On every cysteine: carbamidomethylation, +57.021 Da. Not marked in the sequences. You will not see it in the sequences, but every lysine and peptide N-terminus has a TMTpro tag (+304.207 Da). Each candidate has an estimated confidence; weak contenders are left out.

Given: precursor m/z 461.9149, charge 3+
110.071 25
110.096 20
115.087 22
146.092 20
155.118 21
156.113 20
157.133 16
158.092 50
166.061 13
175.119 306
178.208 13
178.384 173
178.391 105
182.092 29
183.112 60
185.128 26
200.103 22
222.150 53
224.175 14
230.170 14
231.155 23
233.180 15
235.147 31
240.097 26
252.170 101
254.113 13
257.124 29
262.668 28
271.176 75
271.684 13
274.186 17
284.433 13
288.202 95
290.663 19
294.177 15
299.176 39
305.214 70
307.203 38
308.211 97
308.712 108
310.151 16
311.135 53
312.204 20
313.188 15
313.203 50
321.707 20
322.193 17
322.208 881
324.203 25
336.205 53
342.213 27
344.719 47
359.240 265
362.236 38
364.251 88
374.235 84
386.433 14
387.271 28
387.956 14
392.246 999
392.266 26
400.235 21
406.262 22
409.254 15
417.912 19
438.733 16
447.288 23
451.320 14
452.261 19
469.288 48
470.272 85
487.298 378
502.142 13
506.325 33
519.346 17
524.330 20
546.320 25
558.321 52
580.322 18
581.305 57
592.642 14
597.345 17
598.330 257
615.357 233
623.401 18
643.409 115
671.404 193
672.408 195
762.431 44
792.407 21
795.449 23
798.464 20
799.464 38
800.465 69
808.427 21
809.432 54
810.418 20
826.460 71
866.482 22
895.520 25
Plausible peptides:
- SPS(ph)LQQALR [fairly high]
Molecular formula: C50[13C]7H100N15[15N]2O20P
Calculated monoisotopic mass: 1382.7244 Da
Organism: Mus musculus
Assignments:
175.119 y1+
288.202 y2+
359.240 y3+
487.298 y4+
615.357 y5+
392.246 b1+
158.092 y1-NH3+
271.176 y2-NH3+
342.213 y3-NH3+
469.288 y4-H2O+
470.272 y4-NH3+
598.330 y5-NH3+
558.321 b3-H3PO4+
671.404 b4-H3PO4+
799.464 b5-H3PO4+
364.251 a1+
157.133 internal-AL-CO
185.128 internal-AL
200.103 internal-QA
257.124 internal-QQ
313.188 internal-QAL
305.214 tag ion

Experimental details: Derived from Mus musculus. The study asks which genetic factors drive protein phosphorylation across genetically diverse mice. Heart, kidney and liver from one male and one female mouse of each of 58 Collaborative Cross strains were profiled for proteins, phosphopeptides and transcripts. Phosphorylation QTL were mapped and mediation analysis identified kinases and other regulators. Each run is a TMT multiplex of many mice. Digestion of the proteins employed trypsin. Method used for fragmentation: HCD.